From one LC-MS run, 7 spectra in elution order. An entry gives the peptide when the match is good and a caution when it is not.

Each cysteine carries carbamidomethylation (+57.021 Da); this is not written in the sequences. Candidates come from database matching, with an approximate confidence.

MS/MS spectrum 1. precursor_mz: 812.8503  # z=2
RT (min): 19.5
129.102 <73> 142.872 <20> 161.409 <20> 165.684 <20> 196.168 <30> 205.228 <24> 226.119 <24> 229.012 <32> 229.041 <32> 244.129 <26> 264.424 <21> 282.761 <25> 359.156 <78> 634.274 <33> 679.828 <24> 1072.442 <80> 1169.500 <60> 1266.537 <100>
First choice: KDDPPPPEDDENKE
Conf.: 90%
Other possibilities: -
Formula: C67H101N17O30 | Explained intensity: 56% | Order taken from the database: K1-D2, P6-D9, D10-E14
Marked peaks: {"b2-H2O": 226.119, "b2": 244.129, "b3": 359.156, "y5": 634.274, "y9": 1072.442, "y10": 1169.500, "y11": 1266.537}

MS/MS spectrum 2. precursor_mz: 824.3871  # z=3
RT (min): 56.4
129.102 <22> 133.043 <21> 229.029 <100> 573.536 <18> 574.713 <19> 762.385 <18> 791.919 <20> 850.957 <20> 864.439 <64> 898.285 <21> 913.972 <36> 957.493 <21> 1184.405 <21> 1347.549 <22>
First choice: KKSPSEARQDVDLCLVSSCEY
Conf.: 60%
Other possibilities: -
Marked peaks: {"b2++": 129.102, "imm(C(cam))": 133.043, "b15++": 864.439, "b16++": 913.972, "b17++": 957.493}

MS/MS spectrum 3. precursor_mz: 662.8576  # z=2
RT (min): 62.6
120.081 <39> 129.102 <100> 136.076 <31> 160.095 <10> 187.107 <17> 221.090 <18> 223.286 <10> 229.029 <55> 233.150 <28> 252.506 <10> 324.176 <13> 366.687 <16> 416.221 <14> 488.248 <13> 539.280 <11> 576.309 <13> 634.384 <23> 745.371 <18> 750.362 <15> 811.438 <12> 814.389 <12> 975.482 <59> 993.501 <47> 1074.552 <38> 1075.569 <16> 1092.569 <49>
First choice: KASAAFSSVGSVIT
Conf.: 60%
Other possibilities: -
Marked peaks: {"imm(F)": 120.081, "int(SV)": 187.107, "y2": 233.150, "b8-H2O++": 366.687, "b9-H2O++": 416.221, "b11-H2O++": 488.248, "b6": 576.309, "b11-H2O": 975.482, "b11": 993.501, "b12-H2O": 1074.552, "b12": 1092.569}

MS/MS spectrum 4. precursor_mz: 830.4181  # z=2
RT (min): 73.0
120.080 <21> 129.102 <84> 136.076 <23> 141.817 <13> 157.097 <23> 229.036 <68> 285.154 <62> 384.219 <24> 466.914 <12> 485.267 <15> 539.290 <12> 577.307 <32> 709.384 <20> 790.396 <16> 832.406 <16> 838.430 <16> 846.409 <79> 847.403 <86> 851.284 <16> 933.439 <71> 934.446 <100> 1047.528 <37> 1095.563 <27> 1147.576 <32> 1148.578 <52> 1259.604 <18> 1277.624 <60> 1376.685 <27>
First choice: GVQVETISPGDGRTFP
Conf.: 90%
Other possibilities: -
Formula: C72H114N20O25 | Explained intensity: 42% | Order taken from the database: G1-V2, T6-I7, P9-D11, G12-P16
Marked peaks: {"imm(F)": 120.080, "a2": 129.102, "b2": 157.097, "b3": 285.154, "b4": 384.219, "y5": 577.307, "b7-H2O": 709.384, "y8": 846.409, "y9": 933.439, "y11": 1147.576}

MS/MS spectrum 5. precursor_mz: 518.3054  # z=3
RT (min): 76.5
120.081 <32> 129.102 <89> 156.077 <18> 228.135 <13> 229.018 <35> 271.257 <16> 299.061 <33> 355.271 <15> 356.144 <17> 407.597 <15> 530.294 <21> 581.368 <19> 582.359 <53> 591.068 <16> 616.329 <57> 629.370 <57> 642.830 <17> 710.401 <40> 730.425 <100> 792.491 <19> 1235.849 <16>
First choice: KILPEEITNLRNL
Conf.: 90%
Other possibilities: -
Formula: C69H121N19O21 | Explained intensity: 37% | Order taken from the database: K1-L3, P4-E5, N9-L13
Marked peaks: {"y2-H2O": 228.135, "b3": 355.271, "int(PEE)": 356.144, "b5": 581.368, "y5": 629.370, "b6": 710.401, "y6": 730.425}

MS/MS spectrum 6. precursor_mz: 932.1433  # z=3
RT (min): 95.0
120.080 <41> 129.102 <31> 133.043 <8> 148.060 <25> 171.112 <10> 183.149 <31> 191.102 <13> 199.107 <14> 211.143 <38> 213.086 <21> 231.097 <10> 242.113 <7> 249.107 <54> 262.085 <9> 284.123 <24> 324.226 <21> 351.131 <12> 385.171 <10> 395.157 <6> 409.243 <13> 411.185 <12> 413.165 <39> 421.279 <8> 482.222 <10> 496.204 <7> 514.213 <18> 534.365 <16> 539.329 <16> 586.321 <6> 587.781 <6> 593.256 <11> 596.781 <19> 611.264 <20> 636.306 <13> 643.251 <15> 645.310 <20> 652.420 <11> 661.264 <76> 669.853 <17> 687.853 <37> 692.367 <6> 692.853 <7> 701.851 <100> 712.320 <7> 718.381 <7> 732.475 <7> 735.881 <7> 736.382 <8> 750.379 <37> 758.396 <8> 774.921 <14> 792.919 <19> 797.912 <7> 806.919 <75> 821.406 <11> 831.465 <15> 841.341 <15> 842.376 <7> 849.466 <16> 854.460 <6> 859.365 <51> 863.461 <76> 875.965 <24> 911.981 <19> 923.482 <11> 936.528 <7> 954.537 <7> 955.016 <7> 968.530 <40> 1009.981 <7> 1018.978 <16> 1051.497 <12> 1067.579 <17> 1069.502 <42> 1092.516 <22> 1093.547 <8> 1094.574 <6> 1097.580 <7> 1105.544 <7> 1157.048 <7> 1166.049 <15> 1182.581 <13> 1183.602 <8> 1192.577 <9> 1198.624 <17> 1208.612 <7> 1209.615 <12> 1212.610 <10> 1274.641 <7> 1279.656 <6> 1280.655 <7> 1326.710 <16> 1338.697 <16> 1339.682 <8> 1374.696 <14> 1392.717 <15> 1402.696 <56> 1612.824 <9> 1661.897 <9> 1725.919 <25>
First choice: KLTQDSRM(ox)ESPIPILPLPTPDAETE
Conf.: 99%
Other possibilities: -
Formula: C121H200N30O43S | Explained intensity: 66% | Order taken from the database: K1-D5, S6-E9, P18-T19, P20-E23
Marked peaks: {"y1": 148.060, "int(PT-CO)": 171.112, "int(PI-CO)": 183.149, "int(PT)": 199.107, "int(PI)": 211.143, "int(PD)": 213.086, "y2-H2O": 231.097, "y2": 249.107, "int(PDA)": 284.123, "int(IPI)": 324.226, "int(TPDA)": 385.171, "int(PLPT)": 409.243, "int(PTPD)": 411.185, "int(PDAE)": 413.165, "int(PIPI)": 421.279, "int(PTPDA)": 482.222, "int(PDAET)": 514.213, "int(PIPIL)": 534.365, "b5": 586.321, "b10-H2O++": 587.781, "b10++": 596.781, "int(PTPDAE)": 611.264, "b11-H2O++": 636.306, "y6-H2O": 643.251, "b11++": 645.310, "y6": 661.264, "b12-H2O++": 692.853, "b12++": 701.851, "b13++": 750.379, "b14-H2O++": 797.912, "b14++": 806.919, "b15-H2O++": 854.460, "y8": 859.365, "b15++": 863.461, "b16++": 911.981, "b17++": 968.530, "y10-H2O": 1051.497, "b19++": 1067.579, "y10": 1069.502, "b9": 1105.544, "y11": 1182.581, "b10": 1192.577, "b12-CH4SO": 1338.697, "y13-H2O": 1374.696, "y13": 1392.717, "b12": 1402.696, "b14": 1612.824, "b15": 1725.919}

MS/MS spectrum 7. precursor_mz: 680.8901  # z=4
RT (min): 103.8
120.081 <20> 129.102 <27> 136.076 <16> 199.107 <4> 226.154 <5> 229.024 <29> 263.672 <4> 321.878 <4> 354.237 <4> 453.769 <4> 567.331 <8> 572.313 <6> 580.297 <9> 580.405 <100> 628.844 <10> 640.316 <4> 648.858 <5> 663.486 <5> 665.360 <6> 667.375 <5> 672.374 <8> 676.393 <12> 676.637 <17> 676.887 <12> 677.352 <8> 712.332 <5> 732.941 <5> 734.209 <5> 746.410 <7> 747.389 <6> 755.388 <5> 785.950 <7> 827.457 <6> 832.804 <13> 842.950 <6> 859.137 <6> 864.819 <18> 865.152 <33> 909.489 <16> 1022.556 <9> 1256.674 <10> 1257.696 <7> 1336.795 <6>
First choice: KPSLIRDLLDTVLPHLYNETKVR
Conf.: 90%
Other possibilities: -
Formula: C123H206N34O35 | Explained intensity: 37% | Order taken from the database: S3-L9, D10-V12, P14-H15, N18-R23
Marked peaks: {"imm(Y)": 136.076, "b2": 226.154, "b8-NH3++": 453.769, "b10-H2O++": 567.331, "y10++": 628.844, "b12++": 676.393, "precursor-NH3++++": 676.637, "precursor-NH3++++ 13C": 676.887, "b13++": 732.941, "y6": 746.410, "y14++": 842.950, "y22+++": 864.819, "y22+++ 13C": 865.152, "y7": 909.489, "y8": 1022.556, "y10": 1256.674}

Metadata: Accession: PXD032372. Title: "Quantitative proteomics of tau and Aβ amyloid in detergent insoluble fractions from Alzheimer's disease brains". Biological source: Homo sapiens. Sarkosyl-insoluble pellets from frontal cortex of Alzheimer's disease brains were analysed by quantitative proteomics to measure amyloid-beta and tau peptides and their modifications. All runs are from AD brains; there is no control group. Experimental condition: material: frontal cortex; clinical group: Alzheimer's disease. Digest: Lys-N. Fragmentation: HCD; instrument: Orbitrap Eclipse.